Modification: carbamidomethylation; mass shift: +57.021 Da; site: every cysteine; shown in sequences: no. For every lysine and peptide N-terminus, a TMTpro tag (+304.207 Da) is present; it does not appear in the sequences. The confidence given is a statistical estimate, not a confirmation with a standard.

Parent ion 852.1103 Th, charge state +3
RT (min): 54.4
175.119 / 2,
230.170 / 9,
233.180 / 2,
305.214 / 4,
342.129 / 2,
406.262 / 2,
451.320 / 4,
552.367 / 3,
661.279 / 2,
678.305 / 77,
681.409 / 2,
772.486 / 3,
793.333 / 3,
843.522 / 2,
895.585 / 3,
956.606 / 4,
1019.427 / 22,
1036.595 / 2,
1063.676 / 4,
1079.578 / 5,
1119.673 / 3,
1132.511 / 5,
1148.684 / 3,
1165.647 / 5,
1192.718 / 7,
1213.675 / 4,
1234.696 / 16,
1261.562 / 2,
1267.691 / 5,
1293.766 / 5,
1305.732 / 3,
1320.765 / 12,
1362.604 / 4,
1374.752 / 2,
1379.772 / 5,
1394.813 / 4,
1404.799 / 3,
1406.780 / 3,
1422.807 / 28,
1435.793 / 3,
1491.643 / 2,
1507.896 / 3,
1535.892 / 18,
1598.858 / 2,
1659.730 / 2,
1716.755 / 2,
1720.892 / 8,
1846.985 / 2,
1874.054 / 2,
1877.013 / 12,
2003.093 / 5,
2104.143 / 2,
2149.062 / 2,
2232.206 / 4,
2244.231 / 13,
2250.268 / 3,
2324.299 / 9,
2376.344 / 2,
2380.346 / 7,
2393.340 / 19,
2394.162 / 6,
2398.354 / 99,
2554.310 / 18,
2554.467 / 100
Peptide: TKGPAETELPEDPSMMGR
Probability correct: 99%
Monoisotopic mass: 2553.3064 Da
Precursor neutral mass: 2553.309 Da
Residues the ladder does not order: P4-A5, P10-E11, P13-G17
Peak identities:
678.305: y(6)
1422.807: b(8)
1019.427: y(9)
1535.892: b(9)
2554.310: prec
1877.013: b(12)
1192.718: b(6)
1293.766: b(7)
1132.511: y(10)
1362.604: y(12)
305.214: whole tag
1394.813: a(8)
1063.676: b(5)
793.333: y(7)
1507.896: a(9)
895.585: b(3)
1404.799: b(8)-H2O
342.129: int. PED
661.279: y(6)-NH3
2149.062: y(17)
406.262: b(1)
175.119: y(1)
1261.562: y(11)
1659.730: y(15)
1491.643: y(13)
1716.755: y(16)

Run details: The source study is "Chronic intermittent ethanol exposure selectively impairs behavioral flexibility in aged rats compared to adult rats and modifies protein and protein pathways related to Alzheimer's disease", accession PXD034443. This sample is of Rattus norvegicus origin. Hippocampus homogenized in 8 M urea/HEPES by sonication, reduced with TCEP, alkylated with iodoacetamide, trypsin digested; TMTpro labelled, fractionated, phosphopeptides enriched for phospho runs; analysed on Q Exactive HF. Recorded for this sample: material: hippocampus; time: young adult (8 weeks old at start); tmt mix: ethanol gavage and water gavage rats; fraction: 21. Digested with trypsin. Instrument: Q Exactive HF.